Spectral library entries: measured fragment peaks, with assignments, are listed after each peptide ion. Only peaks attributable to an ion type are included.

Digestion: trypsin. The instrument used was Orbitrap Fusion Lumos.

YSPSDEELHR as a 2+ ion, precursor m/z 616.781
136.075 11 immonium Y
157.097 5 internal SP-CO
175.119 10 y1
185.092 5 internal SP
223.107 15 a2
251.102 6 b2
300.118 3 internal PSD
312.177 4 y2
425.261 4 y3
429.159 1 internal PSDE
434.200 1 y7-H2O²⁺
554.302 6 y4
558.203 1 internal PSDEE
665.335 1 y5-H2O
683.346 11 y5
781.352 1 y6-NH3
798.372 16 y6
885.403 40 y7
964.446 6 y8-H2O
982.456 100 y8
1051.480 1 y9-H2O
1069.487 11 y9
Reliability: 99%